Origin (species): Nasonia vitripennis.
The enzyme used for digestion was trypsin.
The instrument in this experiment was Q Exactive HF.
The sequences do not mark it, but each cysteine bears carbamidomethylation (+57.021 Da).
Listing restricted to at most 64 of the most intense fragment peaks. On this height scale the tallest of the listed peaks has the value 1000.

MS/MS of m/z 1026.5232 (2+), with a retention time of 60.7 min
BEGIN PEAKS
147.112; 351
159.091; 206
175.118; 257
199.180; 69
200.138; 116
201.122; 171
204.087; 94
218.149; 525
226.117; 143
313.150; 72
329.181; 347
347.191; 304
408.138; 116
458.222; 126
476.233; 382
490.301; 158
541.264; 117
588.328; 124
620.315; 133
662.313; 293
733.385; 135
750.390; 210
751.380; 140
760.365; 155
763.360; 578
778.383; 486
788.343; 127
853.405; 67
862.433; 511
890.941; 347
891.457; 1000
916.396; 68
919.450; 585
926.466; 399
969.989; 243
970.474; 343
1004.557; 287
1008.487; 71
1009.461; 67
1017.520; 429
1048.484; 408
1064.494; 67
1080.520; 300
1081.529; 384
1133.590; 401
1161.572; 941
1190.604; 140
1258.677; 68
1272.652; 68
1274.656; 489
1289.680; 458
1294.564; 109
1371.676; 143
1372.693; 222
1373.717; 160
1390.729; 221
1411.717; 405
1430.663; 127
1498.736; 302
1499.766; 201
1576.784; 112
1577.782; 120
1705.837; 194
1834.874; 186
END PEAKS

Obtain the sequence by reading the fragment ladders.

Given a precursor m/z of 1026.5232 and a charge of 2+, the neutral mass equals 2051.032 Da.

y ladder from the C-terminus, baseline water + proton = 19.018:
y1 147.112: +128.094 = K
y2 218.149: +71.037 = A
y3 347.191: +129.042 = E
y4 476.233: +129.042 = E
y5 662.313: +186.080 = W
y6 763.360: +101.047 = T
y7 862.433: +99.073 = V
y8 919.450: +57.017 = G
y9 1048.484: +129.034 = E
y10 1161.572: +113.088 = L/I
y11 1274.656: +113.084 = L/I
y12 1411.717: +137.061 = H
y13 1498.736: +87.019 = S
What is left from the last y ion to MH+: 553.30 = residues not identified by this step

b series, read from the N-terminus, starting from a proton (1.007):
b2 201.122: +200.115 = tentatively L/I + S, or T + V, order unknown
b ion 329.181: +128.059 = tentatively Q, or A + G, order unknown
b ion 778.383: +449.202 = residues not identified by this step
b ion 891.457: +113.074 = L/I
b ion 1004.557: +113.100 = L/I
b ion 1133.590: +129.033 = E
b ion 1190.604: +57.014 = G
b ion 1289.680: +99.076 = V
b ion 1390.729: +101.049 = T
b ion 1705.837: +315.108 = tentatively E + W, order unknown
b ion 1834.874: +129.037 = E
MH+ minus water minus the last b ion: 199.15 = residues not identified by this step

Across the two ladders, b 329.181 to the complement of y 1498.736: 225.13 = tentatively K + P, or P + Q, order unknown

Combined: [200.115 Da][128.059 Da][225.13 Da]SHLLEGVTWEEAK. These steps give only the mass of each gap. Leu and Ile weigh the same, so both are written L.

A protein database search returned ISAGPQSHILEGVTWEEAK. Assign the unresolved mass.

IS weighs 200.116, for the gap of 200.115.
AG weighs 128.059, for the gap of 128.059.
PQ weighs 225.111, for the gap of 225.13.
The peptide's calculated mass is 2051.032 Da.

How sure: firm, 99%
Peak annotations: 891.457 [b9+] | 1161.572 [y10+] | 919.450 [y8+] | 763.360 [y6+] | 218.149 [y2+] | 862.433 [y7+] | 1274.656 [y11+] | 778.383 [b8+] | 1289.680 [b13+] | 1017.520 [parent-H2O++] | 1048.484 [y9+] | 1411.717 [y12+] | 1133.590 [b11+] | 926.466 [y17++] | 476.233 [y4+] | 147.112 [y1+] | 329.181 [b4+] | 890.941 [y16++] | 347.191 [y3+] | 1498.736 [y13+] | 662.313 [y5+] | 1004.557 [b10+] | 969.989 [y18++] | 1390.729 [b14+] | 750.390 [a8+] | 159.091 [immonium W] | 1705.837 [b16+] | 1834.874 [b17+] | 201.122 [b2+] | 1373.717 [b14-NH3+] | 760.365 [b8-H2O+] | 226.117 [int(PQ)] | 1190.604 [b12+] | 458.222 [y4-H2O+] | 200.138 [y2-H2O+] | 313.150 [int(PQS)] | 1272.652 [b13-NH3+]